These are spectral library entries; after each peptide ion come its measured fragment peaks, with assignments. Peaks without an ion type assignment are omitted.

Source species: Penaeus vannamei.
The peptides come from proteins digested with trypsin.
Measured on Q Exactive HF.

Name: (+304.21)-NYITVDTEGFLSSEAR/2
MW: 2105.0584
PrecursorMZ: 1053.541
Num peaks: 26
112.0867 7 Imm-R-NH3
136.0756 51 Imm-Y
175.1193 58 y1
246.1553 41 y2
419.2519 100 b1
549.2635 12 y5
554.3235 41 a2
582.3167 68 b2
662.3457 8 y6
667.4099 15 a3
695.4006 50 b3
778.4485 13 b4-H2O
796.4509 12 b4
866.4333 32 y8
895.5121 10 b5
995.4789 9 y9
1010.5516 21 b6
1044.5168 10 precursor-H2O 2+
1045.0347 22 precursor-NH3 2+
1096.5239 56 y10
1211.5510 27 y11
1297.6658 7 b9
1310.6306 16 y12
1411.6743 40 y13
1524.7542 19 y14
1687.8286 17 y15
Est. probability: 99%

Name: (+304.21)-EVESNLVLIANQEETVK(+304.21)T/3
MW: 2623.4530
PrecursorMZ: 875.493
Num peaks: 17
101.0712 11 Imm-Q
102.0553 18 y1-H2O
434.2525 28 b1
533.3213 23 b2
552.3641 73 y2
651.4355 20 y3
662.3613 27 b3
752.4831 30 y4
863.4379 78 b5
881.5272 26 y5
976.5234 100 b6
1010.5668 25 y6
1075.5919 91 b7
1188.6743 66 b8
1252.6725 15 y8
1301.7721 15 b9
1323.7220 12 y9
Est. probability: 99%

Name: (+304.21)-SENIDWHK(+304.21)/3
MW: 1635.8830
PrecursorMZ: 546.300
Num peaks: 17
102.0548 6 Imm-E
110.0714 100 Imm-H
159.0907 55 Imm-W
294.6906 67 y2 2+
305.2085 28 intact tag
379.2160 22 y3-NH3 2+
387.7298 22 y3 2+
392.2425 11 b1
451.3148 100 y1
521.2847 15 b2
588.3738 30 y2
635.3268 39 b3
748.4153 12 b4
774.4532 8 y3
863.4380 62 b5
889.4740 6 y4
1049.5189 9 b6
Est. probability: 99%

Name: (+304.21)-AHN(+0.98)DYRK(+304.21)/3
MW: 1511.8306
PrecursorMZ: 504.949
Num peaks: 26
110.0714 12 Imm-H
112.0868 1 Imm-R-NH3
136.0751 3 Imm-Y
257.1563 2 b2 2+
305.2094 7 intact tag
320.1717 3 int YR
348.2509 2 a1
368.1194 3 int HN(+0.98)D
372.1821 3 b4 2+
376.2469 24 b1
385.7432 100 y3 2+
443.2566 14 y4 2+
451.3167 9 y1
485.3140 6 a2
498.9447 3 precursor-H2O 3+
499.2769 4 precursor-NH3 3+
500.7693 15 y5 2+
513.3065 10 b2
531.7643 1 b6 2+
569.2999 3 y6 2+
628.3258 8 b3
715.3682 1 a4
743.3586 23 b4
770.4818 4 y3
885.4985 2 y4
1000.5399 1 y5
Est. probability: 95%